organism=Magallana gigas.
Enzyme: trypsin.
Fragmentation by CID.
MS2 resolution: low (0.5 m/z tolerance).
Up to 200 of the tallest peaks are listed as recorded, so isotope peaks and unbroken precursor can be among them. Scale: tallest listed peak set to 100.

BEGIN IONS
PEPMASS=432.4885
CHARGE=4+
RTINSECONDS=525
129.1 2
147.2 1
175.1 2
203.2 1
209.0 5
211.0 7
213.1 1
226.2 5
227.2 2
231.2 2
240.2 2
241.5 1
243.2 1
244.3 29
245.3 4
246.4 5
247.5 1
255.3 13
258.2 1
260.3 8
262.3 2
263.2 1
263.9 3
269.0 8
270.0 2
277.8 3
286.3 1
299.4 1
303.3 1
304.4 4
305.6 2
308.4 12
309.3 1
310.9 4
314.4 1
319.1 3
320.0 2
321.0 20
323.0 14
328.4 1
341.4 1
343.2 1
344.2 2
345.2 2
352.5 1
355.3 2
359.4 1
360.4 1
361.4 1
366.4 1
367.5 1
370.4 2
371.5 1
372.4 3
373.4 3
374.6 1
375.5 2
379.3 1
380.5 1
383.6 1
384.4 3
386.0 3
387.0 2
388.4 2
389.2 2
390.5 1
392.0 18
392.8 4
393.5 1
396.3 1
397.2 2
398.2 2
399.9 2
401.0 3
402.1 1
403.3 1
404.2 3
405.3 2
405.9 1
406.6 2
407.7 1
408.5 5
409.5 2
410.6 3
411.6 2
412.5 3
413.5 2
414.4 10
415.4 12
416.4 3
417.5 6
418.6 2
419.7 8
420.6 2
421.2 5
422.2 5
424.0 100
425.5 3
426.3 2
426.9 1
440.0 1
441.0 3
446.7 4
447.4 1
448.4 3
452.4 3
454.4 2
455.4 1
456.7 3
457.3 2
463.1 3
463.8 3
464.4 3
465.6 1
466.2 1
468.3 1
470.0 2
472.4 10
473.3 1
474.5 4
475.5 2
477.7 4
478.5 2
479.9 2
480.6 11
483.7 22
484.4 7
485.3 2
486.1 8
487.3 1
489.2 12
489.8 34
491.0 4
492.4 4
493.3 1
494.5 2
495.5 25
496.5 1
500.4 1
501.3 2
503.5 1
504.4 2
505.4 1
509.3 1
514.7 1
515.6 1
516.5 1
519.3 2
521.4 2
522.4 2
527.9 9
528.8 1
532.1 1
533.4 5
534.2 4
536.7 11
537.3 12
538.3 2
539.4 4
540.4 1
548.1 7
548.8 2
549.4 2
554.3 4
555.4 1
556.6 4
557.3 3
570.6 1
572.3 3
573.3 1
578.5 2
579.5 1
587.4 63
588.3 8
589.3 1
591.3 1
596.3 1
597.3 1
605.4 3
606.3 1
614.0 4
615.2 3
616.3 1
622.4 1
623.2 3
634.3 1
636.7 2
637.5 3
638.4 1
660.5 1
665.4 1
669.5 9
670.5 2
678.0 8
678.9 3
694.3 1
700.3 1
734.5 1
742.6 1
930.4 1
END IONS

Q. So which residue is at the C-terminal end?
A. K, that is, lysine.

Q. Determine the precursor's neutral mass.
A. Using (m/z − 1.00728) × 4, the mass is 1725.925 Da.

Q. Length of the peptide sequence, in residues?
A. It contains 15 residues.

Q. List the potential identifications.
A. KKPTVTEQAENKEPK (0.99)

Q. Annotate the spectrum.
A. 244.3 is y2; 308.4 is y5 2+; 472.4 is y8 2+; 536.7 is y9 2+; 587.4 is y10 2+; 392.0 is y10 3+; 554.3 is b5; 495.5 is b13 3+; 483.7 is b9-H2O 2+ or b9-NH3 2+; 555.4 is b5 M+1

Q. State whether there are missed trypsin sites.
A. 2 skipped, after K1 and K12.